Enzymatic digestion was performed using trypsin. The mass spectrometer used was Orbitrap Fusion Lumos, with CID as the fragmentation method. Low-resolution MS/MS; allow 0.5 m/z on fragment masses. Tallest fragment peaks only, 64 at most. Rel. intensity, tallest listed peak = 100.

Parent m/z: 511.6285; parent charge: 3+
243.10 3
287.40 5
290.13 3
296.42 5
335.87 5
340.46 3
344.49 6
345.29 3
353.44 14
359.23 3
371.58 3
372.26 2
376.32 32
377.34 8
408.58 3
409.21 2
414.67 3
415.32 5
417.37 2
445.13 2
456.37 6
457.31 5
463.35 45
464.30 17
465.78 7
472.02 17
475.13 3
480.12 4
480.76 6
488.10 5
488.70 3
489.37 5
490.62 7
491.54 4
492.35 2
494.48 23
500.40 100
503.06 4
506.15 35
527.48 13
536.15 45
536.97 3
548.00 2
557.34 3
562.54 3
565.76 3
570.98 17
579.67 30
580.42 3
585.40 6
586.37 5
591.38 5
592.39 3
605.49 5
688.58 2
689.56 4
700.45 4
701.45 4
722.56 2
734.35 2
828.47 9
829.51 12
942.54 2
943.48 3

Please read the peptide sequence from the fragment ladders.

With m/z 511.6285 and charge 3+, the precursor has a neutral mass of 1531.864 Da.

Here is the y series, read from the C-terminus and starting from water plus a proton (19.018):
y1 376.32: +357.30 = K(+229.16)
y2 463.35: +87.03 = S
y3 591.38: +128.03 = Q
Beyond the last y ion, up to the whole peptide (MH+): 941.49 = an unresolved gap

b series from the N-terminal end, starting value H+ (1.007):
b2 456.37: +455.36 = a gap, perhaps E + P, or L/I + L/I, after taking off the terminal +229.16
b3 585.40: +129.03 = E
b4 700.45: +115.05 = D
b5 828.47: +128.02 = Q
b6 942.54: +114.07 = N
Last b ion to MH+ minus water: 572.32 = an unresolved gap

Reading, N- to C-terminus: [gap 455.36]EDQNQSK(+229.16) (unresolved stretches are given as masses).

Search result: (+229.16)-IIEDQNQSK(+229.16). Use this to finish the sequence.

455.36: (+229.16)-II, 455.331 by calculation
Whole peptide: calculated 1531.861 Da, measured 1531.864.

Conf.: 99%
Peak identities:
y_4++ 353.44
y_1-NH3 359.23
y_1 376.32
y_1 13C 377.34
b_2 456.37
y_2 463.35
y_2 13C 464.30
b_6++ 472.02
b_7++ 536.15
b_8++ 579.67
b_3 585.40
y_3 591.38
b_4 700.45
b_5 828.47
b_6 942.54